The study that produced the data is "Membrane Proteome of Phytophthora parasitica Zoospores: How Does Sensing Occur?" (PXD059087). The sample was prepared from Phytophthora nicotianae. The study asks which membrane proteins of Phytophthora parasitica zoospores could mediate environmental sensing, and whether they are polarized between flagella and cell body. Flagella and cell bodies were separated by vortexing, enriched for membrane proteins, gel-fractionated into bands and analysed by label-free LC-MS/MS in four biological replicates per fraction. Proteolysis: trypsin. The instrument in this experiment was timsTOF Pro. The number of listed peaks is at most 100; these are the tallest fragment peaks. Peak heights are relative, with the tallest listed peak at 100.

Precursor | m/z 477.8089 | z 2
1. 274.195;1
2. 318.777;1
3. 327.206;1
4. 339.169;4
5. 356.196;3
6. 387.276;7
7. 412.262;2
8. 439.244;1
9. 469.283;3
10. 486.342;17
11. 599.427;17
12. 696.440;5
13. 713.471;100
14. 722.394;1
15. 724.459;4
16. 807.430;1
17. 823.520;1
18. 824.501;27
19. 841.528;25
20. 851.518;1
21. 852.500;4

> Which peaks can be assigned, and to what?
y3 +LVR = 387.28 | y4 +V = 486.34 | y5 +L = 599.43 | y6 +N = 713.47 | y7 +Q = 841.53 | b3 +LQN = 356.20 | b4 +L = 469.28 | y6-17 = 696.44 | y7-17 = 824.50 | b3-17 = 339.17 | int(NLV) = 327.21

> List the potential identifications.
LQNLVLVR
Estimated confidence: near certain